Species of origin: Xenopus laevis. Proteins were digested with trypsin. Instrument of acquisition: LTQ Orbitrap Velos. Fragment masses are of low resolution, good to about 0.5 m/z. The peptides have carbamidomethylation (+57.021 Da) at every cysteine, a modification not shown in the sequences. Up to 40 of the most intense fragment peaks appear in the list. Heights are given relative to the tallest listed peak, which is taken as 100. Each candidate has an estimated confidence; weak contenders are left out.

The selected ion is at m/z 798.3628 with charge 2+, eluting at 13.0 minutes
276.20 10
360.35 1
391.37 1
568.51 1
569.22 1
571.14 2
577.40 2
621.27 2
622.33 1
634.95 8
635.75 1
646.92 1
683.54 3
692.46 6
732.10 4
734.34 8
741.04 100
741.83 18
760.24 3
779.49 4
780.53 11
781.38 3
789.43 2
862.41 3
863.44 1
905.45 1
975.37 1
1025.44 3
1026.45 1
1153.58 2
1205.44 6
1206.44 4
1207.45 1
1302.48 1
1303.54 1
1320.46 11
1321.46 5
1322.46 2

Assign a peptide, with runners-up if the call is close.
  DPDDQYKLTEDTR [99%]

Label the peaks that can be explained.
y2 at 276.20; y5 at 621.27; y5 13C at 622.33; y10(2+) at 634.95; y11-18(2+) at 683.54; y11(2+) at 692.46; y12-18(2+) at 732.10; y6 or b6 at 734.34; y12(2+) at 741.04; b8 at 975.37; y8 at 1025.44; y8 13C at 1026.45; b10 at 1205.44; b10 13C at 1206.44; b11 at 1320.46; b11 13C at 1321.46

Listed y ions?
y2, y5, y8, y10, y11 and y12.